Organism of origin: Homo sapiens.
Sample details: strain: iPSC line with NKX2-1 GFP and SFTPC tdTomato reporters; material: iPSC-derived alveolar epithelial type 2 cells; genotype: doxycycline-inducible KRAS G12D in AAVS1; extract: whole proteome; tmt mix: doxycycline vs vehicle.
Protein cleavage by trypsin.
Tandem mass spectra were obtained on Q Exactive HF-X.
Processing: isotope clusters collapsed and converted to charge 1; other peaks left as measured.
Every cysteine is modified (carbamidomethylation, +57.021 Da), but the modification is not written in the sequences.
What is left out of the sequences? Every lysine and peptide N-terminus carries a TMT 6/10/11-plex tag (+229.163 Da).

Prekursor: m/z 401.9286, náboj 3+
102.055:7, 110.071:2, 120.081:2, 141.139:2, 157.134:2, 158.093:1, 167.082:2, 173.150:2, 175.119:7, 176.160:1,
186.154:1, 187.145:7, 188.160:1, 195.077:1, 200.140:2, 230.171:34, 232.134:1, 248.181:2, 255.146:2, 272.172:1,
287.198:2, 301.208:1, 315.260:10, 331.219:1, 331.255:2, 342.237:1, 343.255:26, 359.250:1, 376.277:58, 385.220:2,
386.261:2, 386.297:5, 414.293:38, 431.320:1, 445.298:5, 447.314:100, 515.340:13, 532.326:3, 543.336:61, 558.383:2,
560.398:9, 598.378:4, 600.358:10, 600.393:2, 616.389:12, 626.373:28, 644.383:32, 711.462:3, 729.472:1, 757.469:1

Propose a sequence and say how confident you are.
#1 LAETLAK	95%

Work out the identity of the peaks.
- y2, 447.314
- b3, 543.336
- y1, 376.277
- b2, 414.293
- intact tag, 230.171
- b4, 644.383
- b4-H2O, 626.373
- b1, 343.255
- a3, 515.340
- a4, 616.389
- a1, 315.260
- y3, 560.398
- immonium E, 102.055
- a2, 386.297
- y1-NH3, 359.250
- a5, 729.472
- b5, 757.469

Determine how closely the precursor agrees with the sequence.
Taking 401.9286 as the calculated m/z, the error equals 0.0 ppm.

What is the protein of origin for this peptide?
Ran GTPase-activating protein 1 (RANGAP1, P46060), residues 9 to 15.